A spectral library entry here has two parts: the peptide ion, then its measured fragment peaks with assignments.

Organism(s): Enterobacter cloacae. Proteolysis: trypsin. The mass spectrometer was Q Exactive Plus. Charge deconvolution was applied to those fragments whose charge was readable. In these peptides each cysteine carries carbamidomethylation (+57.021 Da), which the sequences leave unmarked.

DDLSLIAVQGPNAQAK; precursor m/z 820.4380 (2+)
[127.087] 414 | [129.102] 231 = y1-18 | [136.076] 284 | [169.134] 930 | [175.119] 555 |
[187.144] 2080 | [197.129] 508 | [201.124] 420 = y2-17 | [215.139] 1122 | [231.062] 189 = b2 |
[256.177] 247 | [280.163] 200 | [284.161] 241 | [314.207] 194 = int(LSL) | [325.188] 195 |
[343.199] 591 | [344.147] 399 = b3 | [413.168] 1799 = b4-18 | [431.178] 487 = b4 | [444.294] 239 |
[451.193] 288 | [498.253] 202 | [516.287] 231 | [526.252] 1058 = b5-18 | [529.347] 1061 |
[544.264] 482 = b5 | [597.289] 184 | [628.343] 431 = y6 | [644.375] 492 | [647.334] 262 |
[657.347] 259 = b6 | [672.416] 617 | [685.365] 2004 = y7 | [728.381] 269 = b7 | [743.456] 720 |
[757.459] 742 | [760.419] 630 | [796.397] 1021 = y8-17 | [813.425] 637 = y8 | [822.415] 399 |
[829.490] 390 | [831.494] 246 | [855.469] 320 | [859.488] 947 | [872.492] 1302 |
[912.491] 1147 = y9 | [928.553] 248 | [959.520] 372 | [971.567] 352 | [983.528] 2343 = y10 |
[1016.540] 1560 | [1019.523] 373 | [1085.554] 214 | [1096.612] 1044 = y11 | [1103.571] 3521 |
[1191.568] 526 | [1202.641] 781 | [1208.594] 559 | [1281.672] 258 | [1281.688] 212 |
[1299.693] 10000 | [1409.741] 2593 | [1410.725] 192 | [1474.685] 275
Conf.: very strong, 99%

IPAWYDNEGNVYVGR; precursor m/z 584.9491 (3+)
[127.087] 637 | [129.103] 1093 | [130.086] 535 | [136.076] 3965 = immonium Y | [143.119] 693 |
[147.113] 1161 | [157.133] 540 | [158.092] 567 = y1-17 | [159.092] 767 = immonium W | [169.098] 737 = int(PA) |
[171.113] 621 | [172.072] 595 = int(GN) | [175.120] 2532 = y1 | [183.150] 659 = a2 | [185.092] 470 |
[185.129] 453 | [186.124] 461 = int(NV-28) | [187.144] 413 | [199.181] 896 | [200.104] 513 |
[211.144] 572 = b2 | [212.104] 467 | [214.119] 1121 = int(NV) | [215.115] 468 = y2-17 | [215.140] 603 |
[216.098] 403 | [226.119] 418 | [232.141] 1500 = y2 | [235.144] 1853 = int(VY-28) | [239.115] 471 |
[240.099] 936 | [244.130] 438 | [263.140] 876 = int(VY) | [282.182] 505 = b3 | [311.137] 628 |
[328.163] 476 | [331.209] 4441 = y3 | [355.178] 957 = int(PAW) | [407.196] 417 | [440.266] 523 = a4 |
[468.261] 798 = b4 | [471.271] 499 | [494.274] 10000 = y4 | [518.245] 809 = int(PAWY) | [561.326] 1002 |
[593.343] 3250 = y5 | [602.393] 446 | [603.331] 493 = a5 | [621.387] 542 | [630.386] 715 |
[631.321] 451 = b5 | [633.273] 829 = int(PAWYD) | [707.386] 2026 = y6 | [729.457] 1220 | [738.831] 406 |
[746.352] 1030 = b6 | [747.380] 1548 = y7-17 | [748.941] 534 | [764.410] 2317 = y7 | [844.525] 578 |
[860.396] 1871 = b7 | [1046.459] 544 = b9 | [1160.504] 1193 = b10 | [1567.915] 1059
Conf.: very strong, 99%

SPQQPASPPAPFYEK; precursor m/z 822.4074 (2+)
[120.081] 535 = immonium F | [125.531] 141 | [127.087] 252 | [129.066] 176 | [129.102] 486 = y1-18 |
[131.081] 259 | [136.076] 582 = immonium Y | [146.092] 499 | [147.113] 231 = y1 | [147.221] 144 |
[157.098] 979 = a2 | [159.113] 670 | [175.120] 1015 | [185.093] 1156 = b2 | [187.110] 130 |
[226.119] 1085 = int(PQ) | [239.112] 264 | [240.097] 507 | [244.131] 228 | [245.130] 155 = int(PF) |
[257.126] 599 = int(QQ) | [258.146] 346 = y2-18 | [276.158] 151 = y2 | [295.141] 1078 = b3-18 | [313.121] 167 |
[313.152] 880 = b3 | [330.178] 1215 | [337.033] 228 | [354.180] 912 = int(PQQ) | [408.193] 408 = int(PFY) |
[423.198] 213 = b4-18 | [424.187] 185 = b4-17 | [439.218] 392 = y3 | [440.154] 154 | [441.211] 2327 = b4 |
[465.921] 148 | [474.745] 148 = y8^2 | [521.270] 456 = int(PASPPA) | [537.239] 191 = int(PFYE) | [539.226] 165 |
[547.267] 181 | [560.282] 197 | [586.297] 1558 = y4 | [675.738] 163 | [683.343] 2798 = y5 |
[696.343] 308 = b7 | [749.363] 742 | [802.381] 205 | [804.417] 323 | [813.397] 356 = precursor-18^2 |
[820.385] 179 | [851.436] 434 = y7 | [896.432] 312 | [919.432] 230 | [948.485] 7275 = y8 |
[953.439] 300 | [1008.497] 272 | [1035.503] 1007 = y9 | [1036.526] 307 | [1095.530] 288 |
[1106.552] 449 = y10 | [1203.606] 10000 = y11 | [1313.663] 639 = y12-18 | [1314.641] 1065 = y12-17
Conf.: very strong, 99%

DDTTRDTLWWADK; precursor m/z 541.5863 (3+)
[120.081] 4111 | [127.086] 745 | [129.103] 3003 = y1-18 | [130.065] 2759 | [130.087] 1382 = y1-17 |
[132.081] 914 | [136.076] 2035 | [141.102] 621 | [147.113] 3262 = y1 | [155.081] 543 |
[159.092] 10000 = immonium W | [169.097] 562 | [170.060] 956 | [175.120] 1976 | [185.056] 4412 |
[185.165] 1065 | [187.087] 663 | [187.144] 649 | [199.181] 728 | [203.067] 2812 = a2 |
[213.160] 565 | [214.097] 663 | [226.119] 646 | [231.062] 2264 = b2 | [251.619] 629 = y4-17^2 |
[262.140] 3997 = y2 | [333.178] 5518 = y3 | [344.660] 754 = y5-17^2 | [345.171] 812 | [373.162] 1021 |
[474.235] 641 = int(DTTR) | [489.238] 870 | [507.260] 519 | [519.258] 6675 = y4 | [557.358] 556 |
[559.246] 1221 | [575.285] 596 | [585.355] 1381 | [590.292] 1360 | [622.299] 586 |
[633.325] 807 | [704.287] 707 = b6 | [705.337] 6064 = y5 | [723.361] 536 | [732.419] 857 |
[754.371] 820 = y12^2 | [760.398] 844 | [777.347] 660 | [778.413] 1653 | [787.326] 2394 = b7-18 |
[805.334] 4404 = b7 | [818.415] 1075 = y6 | [868.433] 536 | [869.440] 1394 | [874.434] 1434 |
[890.429] 2145 = a8 | [900.401] 939 = b8-18 | [918.414] 3582 = b8 | [1083.605] 2443 | [1104.500] 826 = b9 |
[1246.588] 760 | [1291.650] 1685 = y10 | [1375.693] 1061 | [1392.694] 6748 = y11
Conf.: very strong, 99%